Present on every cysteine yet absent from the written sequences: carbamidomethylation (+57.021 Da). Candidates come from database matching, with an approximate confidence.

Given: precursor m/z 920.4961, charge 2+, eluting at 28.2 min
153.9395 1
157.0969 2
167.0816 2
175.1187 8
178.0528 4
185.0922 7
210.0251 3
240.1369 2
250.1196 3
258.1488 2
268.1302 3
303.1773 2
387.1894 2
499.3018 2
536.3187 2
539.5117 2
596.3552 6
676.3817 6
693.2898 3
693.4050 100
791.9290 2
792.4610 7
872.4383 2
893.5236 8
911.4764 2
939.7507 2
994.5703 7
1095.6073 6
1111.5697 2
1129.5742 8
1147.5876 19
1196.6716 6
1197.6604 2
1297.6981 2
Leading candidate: GLSPSTTTTTTVPPPVQR, high
Chemical formula: C79H134N22O28 | Error: +2.1 ppm | Residues whose order the peaks leave open: G1-S3, P4-T6, P15-V16
Marked peaks:
693.41: y(6)
1147.59: b(12)
1129.57: b(12)-H2O
175.12: y(1)
893.52: y(8)
185.09: int SP
792.46: y(7)
994.57: y(9)
1196.67: y(11)
1095.61: y(10)
596.36: y(5)
676.38: y(6)-NH3
1297.70: y(12)
499.30: y(4)
911.48: precursor-H2O²⁺
157.10: int SP-CO
791.93: y(15)²⁺
167.08: int SP-H2O
303.18: y(2)
387.19: int PSTT
258.15: b(3)
240.14: b(3)-H2O

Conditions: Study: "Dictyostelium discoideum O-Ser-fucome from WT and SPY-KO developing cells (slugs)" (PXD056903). Origin (species): Dictyostelium discoideum. Anti-FOS antibody bead immunoprecipitation from CHAPS lysate, elution with methylfucoside in urea, reduction, alkylation, LysC/trypsin digestion, C18 cleanup; nanoLC 75 min gradient, Q Exactive Plus, stepped HCD, top 20. Recorded for this sample: strain: AX3; genotype: wild type; treatment: immunoprecipitation with anti-O-Ser-fucose antibody; extract: anti-FOS immunoprecipitate. The proteins had been digested by trypsin. Spectra were acquired by HCD fragmentation; the instrument was Q Exactive Plus.